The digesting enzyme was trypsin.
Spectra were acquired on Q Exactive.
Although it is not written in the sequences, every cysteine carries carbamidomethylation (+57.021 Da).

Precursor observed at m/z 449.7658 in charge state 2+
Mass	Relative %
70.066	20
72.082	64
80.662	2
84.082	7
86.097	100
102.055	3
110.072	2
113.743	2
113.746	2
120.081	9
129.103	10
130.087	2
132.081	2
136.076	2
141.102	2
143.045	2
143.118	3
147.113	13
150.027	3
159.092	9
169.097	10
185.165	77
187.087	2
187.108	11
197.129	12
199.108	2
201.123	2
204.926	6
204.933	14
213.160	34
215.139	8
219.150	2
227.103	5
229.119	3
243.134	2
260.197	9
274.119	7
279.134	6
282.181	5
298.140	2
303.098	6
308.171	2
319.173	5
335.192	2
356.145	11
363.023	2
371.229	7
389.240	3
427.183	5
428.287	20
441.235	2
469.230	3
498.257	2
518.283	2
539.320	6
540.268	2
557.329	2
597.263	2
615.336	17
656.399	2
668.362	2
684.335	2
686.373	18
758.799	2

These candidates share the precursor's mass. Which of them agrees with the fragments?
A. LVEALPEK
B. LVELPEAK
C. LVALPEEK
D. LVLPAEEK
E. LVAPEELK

Candidate E. How many b and y ions does each candidate match? 4 for A, 4 for B, 5 for C, 3 for D and 8 for E.

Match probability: 0.99
Peak identities: Imm-P 70.066, Imm-V 72.082, Imm-K-NH3 84.082, Imm-L/I 86.097, Imm-E 102.055, y1-H2O 129.103, y1-NH3 130.087, int AP-CO 141.102, y1 147.113, int AP 169.097, a2 185.165, int PE-CO 199.108, b2 213.160, int EL-CO 215.139, int PE 227.103, int EL 243.134, y2 260.197, int APE 298.140, y5++ 308.171, int PEE 356.145, y3-H2O 371.229, y3 389.240, int APEE 427.183, int PEEL 469.230, y4 518.283, y5 615.336, y6-H2O 668.362, y6 686.373